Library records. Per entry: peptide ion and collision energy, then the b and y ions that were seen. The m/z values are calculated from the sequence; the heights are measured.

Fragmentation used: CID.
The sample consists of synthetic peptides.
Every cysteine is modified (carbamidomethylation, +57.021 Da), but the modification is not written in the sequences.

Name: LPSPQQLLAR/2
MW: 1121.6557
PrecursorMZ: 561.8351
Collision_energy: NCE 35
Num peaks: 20
175.12 2 y1
211.14 6 b2
246.16 5 y2
298.18 8 b3
359.24 7 y3
364.72 2 y6^2
413.25 48 y7^2
456.77 38 y8^2
472.32 6 y4
505.29 100 y9^2
523.29 1 b5
600.38 18 y5
651.35 2 b6
728.44 6 y6
764.43 3 b7
825.49 48 y7
877.51 3 b8
912.53 38 y8
948.55 2 b9
1009.58 4 y9

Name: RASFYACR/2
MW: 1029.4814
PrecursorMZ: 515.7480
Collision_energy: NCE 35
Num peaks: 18
175.12 27 y1
228.15 5 b2
231.63 6 b4^2
285.13 1 y4^2
313.16 2 b5^2
315.18 5 b3
335.15 5 y2
348.68 5 b6^2
406.19 10 y3
428.69 3 b7^2
462.25 30 b4
569.25 15 y4
625.31 54 b5
696.35 100 b6
716.32 16 y5
803.35 48 y6
856.38 70 b7
874.39 88 y7

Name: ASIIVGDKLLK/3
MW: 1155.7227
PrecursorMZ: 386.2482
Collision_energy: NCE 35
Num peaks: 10
130.60 5 y2^2
159.08 13 b2
272.16 2 b3
308.71 1 y5^2
337.22 4 y6^2
443.29 49 y8^2
499.83 100 y9^2
543.35 55 y10^2
673.42 4 y6
772.49 3 y7

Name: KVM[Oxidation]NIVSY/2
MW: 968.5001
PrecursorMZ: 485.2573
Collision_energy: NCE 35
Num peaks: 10
182.08 26 y1
269.11 71 y2
351.20 3 b6^2
368.18 12 y3
375.21 6 b3
394.72 10 b7^2
595.31 5 y5
602.33 19 b5
701.40 100 b6
788.43 39 b7